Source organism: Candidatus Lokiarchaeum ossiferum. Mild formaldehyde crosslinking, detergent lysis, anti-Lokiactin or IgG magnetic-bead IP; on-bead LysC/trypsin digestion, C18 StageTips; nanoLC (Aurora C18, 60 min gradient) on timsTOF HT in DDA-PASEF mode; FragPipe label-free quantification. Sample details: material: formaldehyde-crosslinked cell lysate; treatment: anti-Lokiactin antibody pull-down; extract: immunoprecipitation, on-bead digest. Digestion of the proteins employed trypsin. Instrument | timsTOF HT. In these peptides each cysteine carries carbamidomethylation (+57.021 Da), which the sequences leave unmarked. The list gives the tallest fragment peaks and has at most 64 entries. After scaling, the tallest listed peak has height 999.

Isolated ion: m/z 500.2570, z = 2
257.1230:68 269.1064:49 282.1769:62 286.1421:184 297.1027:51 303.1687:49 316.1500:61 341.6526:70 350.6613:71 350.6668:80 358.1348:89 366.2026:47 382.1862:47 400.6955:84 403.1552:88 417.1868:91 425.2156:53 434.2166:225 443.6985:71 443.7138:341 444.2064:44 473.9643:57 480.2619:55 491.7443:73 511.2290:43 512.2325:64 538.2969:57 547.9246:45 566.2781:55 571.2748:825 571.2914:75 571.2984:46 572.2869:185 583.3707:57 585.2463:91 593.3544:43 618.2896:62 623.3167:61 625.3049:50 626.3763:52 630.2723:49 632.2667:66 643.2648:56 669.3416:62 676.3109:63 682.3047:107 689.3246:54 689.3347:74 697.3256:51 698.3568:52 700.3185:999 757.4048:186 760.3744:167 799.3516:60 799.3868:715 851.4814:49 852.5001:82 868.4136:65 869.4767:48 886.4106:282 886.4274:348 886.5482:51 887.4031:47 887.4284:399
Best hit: LSVEHMQR (prob. 99%)
PTMs: none
Calculated monoisotopic mass: 998.4967 Da
Intensity explained: 55%
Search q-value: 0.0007
Protein match: PhzF family phenazine biosynthesis protein (NEF87_003860, A0ABY6HVL9)
Order not fixed by the main ion series: Q7-R8
Peaks accounted for:
- y5, 700.3185
- y4, 571.2748
- y6, 799.3868
- y7, 886.4274
- y7++, 443.7138
- y3, 434.2166
- y4++, 286.1421
- y5-H2O, 682.3047
- y3-NH3, 417.1868
- precursor-NH3++, 491.7443
- y5++, 350.6613
- y5-H2O++, 341.6526
- y7-H2O, 868.4136
- b3-H2O, 282.1769
- a6, 669.3416
- int. SVE, 316.1500
- b6, 697.3256
- int. HM, 269.1064